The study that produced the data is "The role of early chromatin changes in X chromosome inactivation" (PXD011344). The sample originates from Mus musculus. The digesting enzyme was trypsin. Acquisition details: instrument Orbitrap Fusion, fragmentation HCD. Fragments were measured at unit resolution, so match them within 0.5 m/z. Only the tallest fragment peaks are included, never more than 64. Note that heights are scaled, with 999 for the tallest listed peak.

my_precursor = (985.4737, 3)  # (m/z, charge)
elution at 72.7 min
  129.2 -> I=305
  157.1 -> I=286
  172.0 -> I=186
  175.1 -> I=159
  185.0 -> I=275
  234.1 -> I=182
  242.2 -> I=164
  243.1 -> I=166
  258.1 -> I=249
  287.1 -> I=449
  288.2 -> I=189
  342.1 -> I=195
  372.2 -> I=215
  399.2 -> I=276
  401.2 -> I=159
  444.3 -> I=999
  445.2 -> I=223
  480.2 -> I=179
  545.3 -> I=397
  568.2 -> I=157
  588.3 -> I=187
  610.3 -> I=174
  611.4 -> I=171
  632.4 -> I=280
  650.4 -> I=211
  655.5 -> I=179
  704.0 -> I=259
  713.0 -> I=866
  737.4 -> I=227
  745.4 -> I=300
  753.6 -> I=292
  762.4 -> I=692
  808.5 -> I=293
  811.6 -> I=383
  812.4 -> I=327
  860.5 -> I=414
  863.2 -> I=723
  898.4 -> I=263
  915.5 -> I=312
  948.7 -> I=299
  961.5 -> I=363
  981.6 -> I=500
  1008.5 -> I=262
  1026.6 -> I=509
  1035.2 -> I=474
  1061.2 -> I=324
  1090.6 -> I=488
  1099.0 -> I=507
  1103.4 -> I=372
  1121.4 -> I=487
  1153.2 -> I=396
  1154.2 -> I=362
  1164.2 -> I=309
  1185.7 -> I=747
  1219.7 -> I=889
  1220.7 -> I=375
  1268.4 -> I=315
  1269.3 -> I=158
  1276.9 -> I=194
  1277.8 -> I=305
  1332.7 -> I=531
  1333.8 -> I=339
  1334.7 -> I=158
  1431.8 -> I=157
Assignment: THDGLSEASQGPEDVVIEETDLSTPLSK - 99%
PTMs: none | Chemical formula: C124H200N32O51 | Theoretical neutral mass: 2953.4040 Da | Precursor error: -1.6 ppm | Explained intensity: 47% | Bonds covered: 15 of 27 | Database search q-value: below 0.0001 | Species: Mus musculus
Peak labels:
129.2: y1-H2O+
234.1: y2+
444.3: y4+
445.2: y4+ isotope
545.3: y5+
610.3: y11++
632.4: y6+
655.5: b13++
704.0: b14-H2O++
713.0: b14++
745.4: y7+
753.6: b15-H2O++
762.4: b15++
860.5: y8+
898.4: b9+
961.5: y9+
1008.5: b10-H2O+
1026.6: b10+
1090.6: y10+
1153.2: b22-H2O++
1219.7: y11+
1220.7: y11+ isotope
1332.7: y12+
1333.8: y12+ isotope
1431.8: y13+